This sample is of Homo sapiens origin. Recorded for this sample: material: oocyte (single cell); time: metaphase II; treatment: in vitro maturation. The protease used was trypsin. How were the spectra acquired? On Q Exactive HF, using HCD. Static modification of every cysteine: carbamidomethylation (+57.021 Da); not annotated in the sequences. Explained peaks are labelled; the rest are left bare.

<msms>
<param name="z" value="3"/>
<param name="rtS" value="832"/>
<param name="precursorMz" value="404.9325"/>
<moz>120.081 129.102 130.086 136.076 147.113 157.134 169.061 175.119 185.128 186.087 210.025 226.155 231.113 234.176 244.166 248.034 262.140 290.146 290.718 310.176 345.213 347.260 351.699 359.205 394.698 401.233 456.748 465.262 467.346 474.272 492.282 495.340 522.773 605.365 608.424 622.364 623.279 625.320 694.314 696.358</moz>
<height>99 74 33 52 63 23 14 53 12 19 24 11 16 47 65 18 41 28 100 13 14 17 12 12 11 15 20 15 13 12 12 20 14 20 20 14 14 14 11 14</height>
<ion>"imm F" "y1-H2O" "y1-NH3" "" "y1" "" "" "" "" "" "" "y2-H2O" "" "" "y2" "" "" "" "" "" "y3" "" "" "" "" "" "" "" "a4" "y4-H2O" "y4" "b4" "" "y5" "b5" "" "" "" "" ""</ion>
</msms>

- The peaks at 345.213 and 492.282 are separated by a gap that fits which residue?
  The gap comes to 147.069. The residue that fits is phenylalanine (F), residue mass 147.068.

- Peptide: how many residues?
  10 residues in total.

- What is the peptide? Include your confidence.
  RKPLIIFTPK
Confidence in the match: confident
Other possibilities: none

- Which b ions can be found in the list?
  b4 and b5.

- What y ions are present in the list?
  y1, y2, y3, y4 and y5.

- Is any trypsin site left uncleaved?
  Count: 1. Location: after R1.

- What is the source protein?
  2-oxoglutarate dehydrogenase-like, mitochondrial (OGDHL, Q9ULD0), residues 837 to 846; number of other genes with the same peptide: 1.